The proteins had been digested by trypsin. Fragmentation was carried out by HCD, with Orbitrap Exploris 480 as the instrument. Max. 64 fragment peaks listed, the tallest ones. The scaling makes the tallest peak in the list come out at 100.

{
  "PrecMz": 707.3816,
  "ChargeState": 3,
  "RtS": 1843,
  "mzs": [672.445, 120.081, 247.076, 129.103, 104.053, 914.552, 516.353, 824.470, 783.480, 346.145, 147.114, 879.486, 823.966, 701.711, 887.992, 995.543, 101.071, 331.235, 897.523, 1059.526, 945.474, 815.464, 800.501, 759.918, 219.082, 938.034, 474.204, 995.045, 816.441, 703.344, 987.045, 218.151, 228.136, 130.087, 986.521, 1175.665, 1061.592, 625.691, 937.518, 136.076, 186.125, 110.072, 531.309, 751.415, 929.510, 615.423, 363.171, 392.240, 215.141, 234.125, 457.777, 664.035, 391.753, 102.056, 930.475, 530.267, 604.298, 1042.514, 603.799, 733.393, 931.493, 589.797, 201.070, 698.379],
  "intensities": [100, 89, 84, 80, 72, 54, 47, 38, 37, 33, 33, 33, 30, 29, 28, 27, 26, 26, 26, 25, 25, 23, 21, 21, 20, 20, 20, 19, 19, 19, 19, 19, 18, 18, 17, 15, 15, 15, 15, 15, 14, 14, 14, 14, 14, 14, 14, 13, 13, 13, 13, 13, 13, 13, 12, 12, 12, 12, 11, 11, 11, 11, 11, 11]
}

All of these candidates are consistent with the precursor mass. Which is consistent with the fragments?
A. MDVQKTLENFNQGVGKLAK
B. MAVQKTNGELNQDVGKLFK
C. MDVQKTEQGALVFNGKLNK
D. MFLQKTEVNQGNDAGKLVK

The answer is A. In terms of matched b and y ions, the counts are 25 for A, 2 for B, 11 for C and 3 for D.

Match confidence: 99%
Ions assigned: 101.07 -> immonium Q, 102.06 -> immonium E, 104.05 -> immonium M, 120.08 -> immonium F, 129.10 -> y1-H2O, 130.09 -> y1-NH3, 147.11 -> y1, 186.13 -> internal-GK, 215.14 -> internal-TL, 218.15 -> y2, 219.08 -> a2, 228.14 -> internal-VQ, 247.08 -> b2, 331.24 -> y3, 346.15 -> b3, 392.24 -> y8-NH3²⁺, 457.78 -> y9²⁺, 474.20 -> b4, 516.35 -> y5, 530.27 -> b9²⁺, 531.31 -> y10²⁺, 603.80 -> b10²⁺, 604.30 -> b10²⁺ M+1, 615.42 -> y6, 672.45 -> y7, 701.71 -> precursor-NH3³⁺, 703.34 -> b6, 751.42 -> y14-NH3²⁺, 759.92 -> y14²⁺, 783.48 -> y8-NH3, 800.50 -> y8, 815.46 -> y15-NH3²⁺, 816.44 -> b7, 823.97 -> y15²⁺, 824.47 -> y15²⁺ M+1, 879.49 -> y16-NH3²⁺, 887.99 -> y16²⁺, 897.52 -> y9-NH3, 914.55 -> y9, 937.52 -> y17²⁺, 945.47 -> b8, 986.52 -> y18-NH3²⁺, 995.05 -> y18²⁺, 995.54 -> y18²⁺ M+1, 1059.53 -> b9, 1175.67 -> y11